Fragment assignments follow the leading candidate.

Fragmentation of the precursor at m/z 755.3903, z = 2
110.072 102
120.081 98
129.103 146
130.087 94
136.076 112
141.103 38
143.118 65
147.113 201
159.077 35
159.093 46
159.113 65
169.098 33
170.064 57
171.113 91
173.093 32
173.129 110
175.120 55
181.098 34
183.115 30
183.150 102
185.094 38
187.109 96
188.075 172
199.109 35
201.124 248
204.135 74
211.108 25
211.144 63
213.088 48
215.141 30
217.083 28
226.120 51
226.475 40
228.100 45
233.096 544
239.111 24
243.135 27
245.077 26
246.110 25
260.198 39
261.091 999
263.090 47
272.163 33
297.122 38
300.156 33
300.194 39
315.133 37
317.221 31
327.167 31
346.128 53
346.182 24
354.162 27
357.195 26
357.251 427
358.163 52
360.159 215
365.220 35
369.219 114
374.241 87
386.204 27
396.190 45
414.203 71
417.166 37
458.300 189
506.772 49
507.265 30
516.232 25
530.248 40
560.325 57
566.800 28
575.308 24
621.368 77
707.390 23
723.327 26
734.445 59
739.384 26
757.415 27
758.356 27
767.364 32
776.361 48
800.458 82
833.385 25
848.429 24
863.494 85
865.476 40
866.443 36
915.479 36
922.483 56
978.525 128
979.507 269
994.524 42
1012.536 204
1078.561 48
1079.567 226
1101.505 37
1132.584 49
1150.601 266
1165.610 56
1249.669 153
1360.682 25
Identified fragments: imm(F) = 120.081, y1-H2O+ = 129.103, y1-NH3+ = 130.087, y1+ = 147.113, imm(W) = 159.093, a2+ = 159.113, b2-H2O+ = 169.098, b2+ = 187.109, y2+ = 204.135, b3-H2O+ = 226.120, y3-NH3+ = 300.194, y3+ = 317.221, b4-H2O+ = 327.167, y4+ = 374.241, b5-H2O+ = 414.203, y5+ = 560.325, y6+ = 707.390, y8-NH3+ = 848.429, y8+ = 865.476, y9+ = 922.483, y10+ = 979.507, y11+ = 1078.561, y12+ = 1165.610
Sequence: VSGTSVGGGTFWGLGK (confidence 99%)
PTMs: none
Molecular formula: C68H104N18O21
Calculated mass: 1508.7623 Da
Precursor mass error: +2.5 ppm
Bond coverage: 12 of 15
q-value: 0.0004
Observed mass: 1508.766 Da
Stretches of unproven order: V1-S2, G3-T4, G9-T10

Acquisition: The proteins had been digested by trypsin. Fragmentation type: HCD.